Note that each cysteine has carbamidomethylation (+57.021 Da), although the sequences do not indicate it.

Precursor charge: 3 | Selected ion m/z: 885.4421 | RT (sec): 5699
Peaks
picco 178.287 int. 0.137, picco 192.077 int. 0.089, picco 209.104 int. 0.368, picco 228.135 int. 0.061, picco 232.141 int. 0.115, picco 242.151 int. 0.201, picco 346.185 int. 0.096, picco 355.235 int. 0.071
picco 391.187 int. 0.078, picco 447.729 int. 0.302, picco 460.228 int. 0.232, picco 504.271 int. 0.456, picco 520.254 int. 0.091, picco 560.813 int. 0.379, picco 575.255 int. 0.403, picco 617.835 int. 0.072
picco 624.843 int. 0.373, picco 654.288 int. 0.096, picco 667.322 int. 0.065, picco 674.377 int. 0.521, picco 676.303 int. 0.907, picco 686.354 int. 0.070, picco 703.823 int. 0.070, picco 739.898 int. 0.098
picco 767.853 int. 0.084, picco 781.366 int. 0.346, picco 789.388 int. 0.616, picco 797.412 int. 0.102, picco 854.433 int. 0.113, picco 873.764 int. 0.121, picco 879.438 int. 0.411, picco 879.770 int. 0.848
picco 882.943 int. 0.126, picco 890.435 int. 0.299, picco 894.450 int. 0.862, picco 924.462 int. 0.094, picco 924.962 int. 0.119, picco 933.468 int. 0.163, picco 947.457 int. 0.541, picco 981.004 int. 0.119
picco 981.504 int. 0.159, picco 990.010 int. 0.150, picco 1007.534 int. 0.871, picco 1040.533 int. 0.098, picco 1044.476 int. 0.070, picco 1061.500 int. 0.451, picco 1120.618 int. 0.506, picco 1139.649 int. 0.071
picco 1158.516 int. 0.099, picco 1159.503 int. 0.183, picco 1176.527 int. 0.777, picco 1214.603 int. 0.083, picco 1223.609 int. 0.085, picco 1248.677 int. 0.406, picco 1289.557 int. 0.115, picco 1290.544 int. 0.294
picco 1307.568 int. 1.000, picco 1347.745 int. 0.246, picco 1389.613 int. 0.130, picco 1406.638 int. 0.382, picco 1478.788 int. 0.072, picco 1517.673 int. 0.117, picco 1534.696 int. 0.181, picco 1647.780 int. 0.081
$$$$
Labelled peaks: 209.104 (b2+); 228.135 (internal NI); 232.141 (y2+); 242.151 (internal LQ); 346.185 (y3+); 355.235 (internal LLQ); 391.187 (b7++); 447.729 (b8++); 460.228 (y4+); 504.271 (b9++); 520.254 (b5+); 560.813 (b10++); 575.255 (y5+); 624.843 (b11++); 654.288 (y12++); 667.322 (b6+); 674.377 (b12++); 676.303 (y6+); 686.354 (internal PDVFNI); 703.823 (y13++); 739.898 (b13++); 767.853 (y14++); 781.366 (b7+); 789.388 (y7+); 797.412 (b14++); 854.433 (b15++); 879.438 (precursor-H2O+++); 879.770 (precursor-NH3+++); 882.943 (b16++); 890.435 (y8+); 894.450 (b8+); 924.462 (b17-H2O++); 924.962 (b17-NH3++); 933.468 (b17++); 947.457 (y9+); 981.004 (b18-H2O++); 981.504 (b18-NH3++); 990.010 (b18++); 1007.534 (b9+); 1040.533 (b19++); 1044.476 (y10-NH3+); 1061.500 (y10+); 1120.618 (b10+); 1158.516 (y11-H2O+); 1159.503 (y11-NH3+); 1176.527 (y11+); 1214.603 (y22-H2O++); 1223.609 (y22++); 1248.677 (b11+); 1289.557 (y12-H2O+); 1290.544 (y12-NH3+); 1307.568 (y12+); 1347.745 (b12+); 1389.613 (y13-NH3+); 1406.638 (y13+); 1478.788 (b13+); 1517.673 (y14-NH3+); 1534.696 (y14+); 1647.780 (y15+)
Assignment: AHPDVFNILLQVMDNGTLTDNNGR (confidence 99%)
Modified residues: none | Calculated monoisotopic mass: 2653.2918 Da | Precursor mass error: +4.8 ppm | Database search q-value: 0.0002 | Protein match: ATP-dependent Clp protease ATP-binding subunit ClpA (clpA, P0ABI1) | Position in protein: 569-592 | Species: Escherichia coli | Observed mass: 2653.304 Da | Residues whose order the peaks leave open: A1-H2, P3-V5, G23-R24

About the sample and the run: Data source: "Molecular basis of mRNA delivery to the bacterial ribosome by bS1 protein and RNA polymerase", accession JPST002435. Species sampled: Escherichia coli. Experimental condition: fraction: peptide SEC fraction 7. The enzyme used for digestion was trypsin. MS instrument: Orbitrap Fusion Lumos | fragmentation: HCD.